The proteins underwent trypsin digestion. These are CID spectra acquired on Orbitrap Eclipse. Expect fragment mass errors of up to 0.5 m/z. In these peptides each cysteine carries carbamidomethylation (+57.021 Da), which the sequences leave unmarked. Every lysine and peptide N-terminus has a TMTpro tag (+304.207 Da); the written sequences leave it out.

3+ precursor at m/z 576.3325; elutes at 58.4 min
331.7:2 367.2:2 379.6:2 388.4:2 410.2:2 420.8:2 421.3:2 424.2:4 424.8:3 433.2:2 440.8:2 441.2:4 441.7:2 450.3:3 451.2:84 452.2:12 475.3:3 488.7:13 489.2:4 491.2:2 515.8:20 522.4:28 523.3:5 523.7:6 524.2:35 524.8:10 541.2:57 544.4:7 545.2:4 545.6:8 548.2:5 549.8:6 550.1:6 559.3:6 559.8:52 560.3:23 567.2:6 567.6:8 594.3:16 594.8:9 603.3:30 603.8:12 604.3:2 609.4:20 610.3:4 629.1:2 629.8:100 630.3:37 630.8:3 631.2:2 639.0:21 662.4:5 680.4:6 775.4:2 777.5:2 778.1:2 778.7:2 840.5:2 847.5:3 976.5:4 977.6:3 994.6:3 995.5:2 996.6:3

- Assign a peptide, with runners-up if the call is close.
  #1 GELTAAEAASAK | confident

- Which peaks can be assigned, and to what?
  440.8 is y6++ | 451.2 is y1+ | 452.2 is y1+ iso1 | 488.7 is b7++ | 515.8 is b8-H2O++ or b8-NH3++ | 522.4 is y2+ | 523.3 is y2+ iso1 | 524.2 is b8++ | 559.8 is b9++ | 594.3 is b10-H2O++ | 603.3 is b10++ | 609.4 is y3+ | 610.3 is y3+ iso1 | 629.8 is b11-H2O++ | 639.0 is b11++ | 662.4 is y4-H2O+ | 680.4 is y4+ | 847.5 is b6+ | 976.5 is b7+ | 977.6 is b7+ iso1

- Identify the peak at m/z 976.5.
  Ion: b7+. m/z: 976.5. Corresponds to the first 7 residues (GELTAAE), charge 1+.